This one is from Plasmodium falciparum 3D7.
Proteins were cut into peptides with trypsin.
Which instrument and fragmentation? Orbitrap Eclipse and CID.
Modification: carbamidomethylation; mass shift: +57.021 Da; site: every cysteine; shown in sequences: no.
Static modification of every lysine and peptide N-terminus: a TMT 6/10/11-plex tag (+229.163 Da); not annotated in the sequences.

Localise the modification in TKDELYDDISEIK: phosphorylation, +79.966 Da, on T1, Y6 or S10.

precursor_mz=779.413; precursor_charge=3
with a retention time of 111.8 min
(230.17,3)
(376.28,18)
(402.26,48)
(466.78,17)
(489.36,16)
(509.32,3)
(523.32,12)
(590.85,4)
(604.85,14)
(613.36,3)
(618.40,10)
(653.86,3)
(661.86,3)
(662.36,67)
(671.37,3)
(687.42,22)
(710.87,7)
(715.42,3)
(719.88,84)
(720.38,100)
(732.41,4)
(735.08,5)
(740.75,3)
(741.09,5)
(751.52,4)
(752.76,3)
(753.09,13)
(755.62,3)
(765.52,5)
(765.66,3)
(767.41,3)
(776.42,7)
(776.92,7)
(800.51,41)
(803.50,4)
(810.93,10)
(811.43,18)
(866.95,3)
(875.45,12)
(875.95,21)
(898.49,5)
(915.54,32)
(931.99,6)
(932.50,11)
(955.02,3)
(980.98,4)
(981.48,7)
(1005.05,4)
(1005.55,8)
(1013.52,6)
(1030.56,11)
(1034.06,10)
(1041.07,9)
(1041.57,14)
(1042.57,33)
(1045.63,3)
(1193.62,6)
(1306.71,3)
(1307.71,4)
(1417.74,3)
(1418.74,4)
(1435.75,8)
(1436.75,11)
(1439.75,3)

Ion(s) b6++ at 604.85, b7++ at 662.36 and b8++ at 719.88: match for S10, no match for Y6. On the basis of b3++ at 402.26, b7++ at 662.36 and b8++ at 719.88, the site that fits is S10, not T1. The modification is located at S10, i.e. TKDELYDDIS[+79.9663]EIK.

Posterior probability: 0.99
Ions assigned: 230.17 is whole tag, 376.28 is y1, 402.26 is b3++, 466.78 is b4++, 489.36 is y2, 523.32 is b5++, 604.85 is b6++, 618.40 is y3, 662.36 is b7++, 687.42 is y4-H3PO4, 710.87 is b8-H2O++, 715.42 is int(KDEL), 719.88 is b8++, 720.38 is b8++ isotope, 767.41 is b9-H2O++, 776.42 is b9++, 776.92 is b9++ isotope, 800.51 is y5-H3PO4, 803.50 is b3, 810.93 is b10-H3PO4++, 811.43 is b10-H3PO4++ isotope, 875.45 is b11-H3PO4++, 875.95 is b11-H3PO4++ isotope, 898.49 is y5, 931.99 is b12-H3PO4++, 932.50 is b12-H3PO4++ isotope, 980.98 is b12++, 981.48 is b12++ isotope, 1013.52 is y6, 1030.56 is y7-H3PO4, 1045.63 is b5, 1193.62 is y8-H3PO4, 1435.75 is y10-H3PO4, 1436.75 is y10-H3PO4 isotope